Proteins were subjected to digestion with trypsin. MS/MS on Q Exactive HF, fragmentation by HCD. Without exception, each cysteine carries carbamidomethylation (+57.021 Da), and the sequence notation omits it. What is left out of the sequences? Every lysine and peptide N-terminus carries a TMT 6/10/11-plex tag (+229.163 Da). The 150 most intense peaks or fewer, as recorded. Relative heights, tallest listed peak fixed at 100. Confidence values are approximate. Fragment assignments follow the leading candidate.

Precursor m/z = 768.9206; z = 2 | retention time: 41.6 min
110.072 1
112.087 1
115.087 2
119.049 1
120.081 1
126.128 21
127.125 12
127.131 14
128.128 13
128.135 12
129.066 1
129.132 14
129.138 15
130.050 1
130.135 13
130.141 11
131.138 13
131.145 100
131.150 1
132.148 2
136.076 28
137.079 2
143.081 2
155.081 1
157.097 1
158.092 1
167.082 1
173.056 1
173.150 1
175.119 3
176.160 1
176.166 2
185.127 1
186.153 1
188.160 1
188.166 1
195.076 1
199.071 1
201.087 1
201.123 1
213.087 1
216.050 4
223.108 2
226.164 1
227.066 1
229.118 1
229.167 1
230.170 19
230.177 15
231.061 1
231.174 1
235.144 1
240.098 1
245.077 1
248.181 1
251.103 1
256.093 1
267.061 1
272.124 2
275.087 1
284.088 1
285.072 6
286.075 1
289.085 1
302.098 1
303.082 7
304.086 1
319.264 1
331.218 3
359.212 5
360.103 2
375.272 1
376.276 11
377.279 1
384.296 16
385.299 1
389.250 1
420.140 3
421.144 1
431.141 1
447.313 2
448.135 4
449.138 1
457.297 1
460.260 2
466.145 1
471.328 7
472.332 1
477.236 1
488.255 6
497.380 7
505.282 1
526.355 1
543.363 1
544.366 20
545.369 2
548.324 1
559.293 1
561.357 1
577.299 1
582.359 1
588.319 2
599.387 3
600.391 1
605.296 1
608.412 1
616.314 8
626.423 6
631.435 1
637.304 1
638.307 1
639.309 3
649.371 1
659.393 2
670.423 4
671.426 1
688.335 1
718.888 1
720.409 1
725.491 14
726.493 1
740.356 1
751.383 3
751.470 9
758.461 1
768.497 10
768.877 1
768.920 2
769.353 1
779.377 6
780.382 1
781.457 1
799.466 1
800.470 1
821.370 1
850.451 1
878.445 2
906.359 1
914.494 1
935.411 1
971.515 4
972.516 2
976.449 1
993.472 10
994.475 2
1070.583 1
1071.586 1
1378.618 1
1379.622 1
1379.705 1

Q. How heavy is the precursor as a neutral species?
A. Neutral mass = 2 × (m/z − 1.00728) = 1535.827 Da.

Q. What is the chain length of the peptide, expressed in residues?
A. Its length is 9 residues.

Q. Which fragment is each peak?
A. 376.276 (y1) | 447.313 (y2) | 544.366 (y3) | 659.393 (y4) | 758.461 (y5) | 359.212 (b1) | 488.255 (b2) | 616.314 (b3) | 779.377 (b4) | 878.445 (b5) | 993.472 (b6) | 526.355 (y3-H2O) | 976.449 (b6-NH3) | 331.218 (a1) | 460.260 (a2) | 588.319 (a3) | 751.383 (a4) | 850.451 (a5) | 768.920 (prec++) | 136.076 (imm Y) | 230.170 (cleaved tag) | 126.128 (tag reporter) | 127.125 (tag reporter) | 127.131 (tag reporter) | 128.128 (tag reporter) | 128.135 (tag reporter) | 129.132 (tag reporter) | 129.138 (tag reporter) | 130.135 (tag reporter) | 130.141 (tag reporter) | 131.138 (tag reporter) | 131.145 (tag reporter) | 131.150 (tag reporter) | 132.148 (tag reporter isotope) | 137.079 (imm Y isotope) | 231.174 (cleaved tag isotope) | 377.279 (y1 isotope) | 545.369 (y3 isotope) | 780.382 (b4 isotope) | 994.475 (b6 isotope)

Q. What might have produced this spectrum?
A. EEQYVDPAK (very high)

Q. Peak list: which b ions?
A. b1, b2, b3, b4, b5 and b6.